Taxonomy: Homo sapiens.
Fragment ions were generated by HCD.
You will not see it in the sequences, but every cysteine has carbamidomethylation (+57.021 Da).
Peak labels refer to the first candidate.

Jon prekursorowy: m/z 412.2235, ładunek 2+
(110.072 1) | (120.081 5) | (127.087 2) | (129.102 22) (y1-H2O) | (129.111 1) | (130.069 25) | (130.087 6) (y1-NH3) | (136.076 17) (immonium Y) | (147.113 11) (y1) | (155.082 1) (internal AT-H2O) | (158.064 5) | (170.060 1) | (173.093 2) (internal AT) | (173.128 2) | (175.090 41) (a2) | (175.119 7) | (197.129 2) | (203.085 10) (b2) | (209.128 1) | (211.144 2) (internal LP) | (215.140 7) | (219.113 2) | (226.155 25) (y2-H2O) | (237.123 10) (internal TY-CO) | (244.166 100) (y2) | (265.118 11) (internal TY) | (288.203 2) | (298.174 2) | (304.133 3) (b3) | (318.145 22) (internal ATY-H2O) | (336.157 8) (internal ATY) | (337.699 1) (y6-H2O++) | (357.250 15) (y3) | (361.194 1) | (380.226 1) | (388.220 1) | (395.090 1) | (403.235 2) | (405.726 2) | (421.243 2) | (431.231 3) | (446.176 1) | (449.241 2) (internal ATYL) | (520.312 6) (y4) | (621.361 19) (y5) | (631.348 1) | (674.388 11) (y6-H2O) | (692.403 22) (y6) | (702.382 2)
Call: MATYLPK (confidence 99%)
Precursor mass error: +1.8 ppm; Intensity explained: 82%; Bonds covered: 6 of 6; From protein: 26S proteasome non-ATPase regulatory subunit 1 (PSMD1, Q99460); Protein positions: 423-429; Precursor neutral mass: 822.432 Da; Order not shown by the fragments: none